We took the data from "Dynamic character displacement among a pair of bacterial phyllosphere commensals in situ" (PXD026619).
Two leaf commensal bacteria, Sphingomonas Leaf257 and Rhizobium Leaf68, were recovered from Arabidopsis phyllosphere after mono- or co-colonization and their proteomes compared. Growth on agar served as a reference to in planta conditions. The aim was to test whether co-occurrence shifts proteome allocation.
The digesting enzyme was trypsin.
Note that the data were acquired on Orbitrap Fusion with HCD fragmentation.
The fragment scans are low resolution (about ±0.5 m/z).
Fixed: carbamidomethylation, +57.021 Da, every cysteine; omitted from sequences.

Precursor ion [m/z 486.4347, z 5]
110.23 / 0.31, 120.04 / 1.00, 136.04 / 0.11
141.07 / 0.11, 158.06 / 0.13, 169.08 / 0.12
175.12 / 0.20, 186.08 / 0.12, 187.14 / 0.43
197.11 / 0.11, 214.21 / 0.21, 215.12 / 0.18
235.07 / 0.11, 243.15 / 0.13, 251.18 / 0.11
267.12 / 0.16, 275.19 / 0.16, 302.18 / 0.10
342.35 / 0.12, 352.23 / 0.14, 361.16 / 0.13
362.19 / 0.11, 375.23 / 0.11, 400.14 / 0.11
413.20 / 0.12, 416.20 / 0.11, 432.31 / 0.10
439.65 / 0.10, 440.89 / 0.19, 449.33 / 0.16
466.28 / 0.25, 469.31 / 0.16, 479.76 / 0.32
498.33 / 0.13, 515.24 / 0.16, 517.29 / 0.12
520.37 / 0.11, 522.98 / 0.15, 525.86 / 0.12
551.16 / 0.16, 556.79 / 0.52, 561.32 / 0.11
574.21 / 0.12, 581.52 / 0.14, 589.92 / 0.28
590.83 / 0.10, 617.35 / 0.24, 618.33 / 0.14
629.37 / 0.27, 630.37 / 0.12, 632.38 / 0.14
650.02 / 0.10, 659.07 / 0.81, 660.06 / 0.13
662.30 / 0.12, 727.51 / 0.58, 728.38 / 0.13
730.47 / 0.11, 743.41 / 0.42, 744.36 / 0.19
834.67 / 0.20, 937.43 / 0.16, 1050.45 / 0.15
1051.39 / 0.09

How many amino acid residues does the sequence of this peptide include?
Peptide length = 20 residues.

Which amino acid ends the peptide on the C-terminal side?
R, that is, arginine.

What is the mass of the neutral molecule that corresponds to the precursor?
2427.137 Da, where the mass equals 5 times (m/z − 1.00728).

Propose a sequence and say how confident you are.
VNADDFVTIHHELGHNYYQR
Reliability: very high

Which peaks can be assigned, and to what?
immonium H 110.23
immonium F 120.04
immonium Y 136.04
y1+ 175.12
a2+ 186.08
b2-NH3+ 197.11
b2+ 214.21
b4+ 400.14
y6++ 440.89
y3+ 466.28
y7++ 469.31
b5+ 515.24
y8++ 525.86
b10++ or y13+++ 556.79
y4+ 629.37
y4+ 13C 630.37
y10++ 659.07
b6+ 662.30
y11++ 727.51
y5+ 743.41
y13++ or b15-H2O++ 834.67
y7+ 937.43
y8+ 1050.45
y8+ 13C 1051.39

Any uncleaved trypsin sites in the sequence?
No missed sites.

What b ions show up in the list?
b2, b4, b5 and b6.

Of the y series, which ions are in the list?
y1, y3, y4, y5, y6, y7, y8, y10 and y11.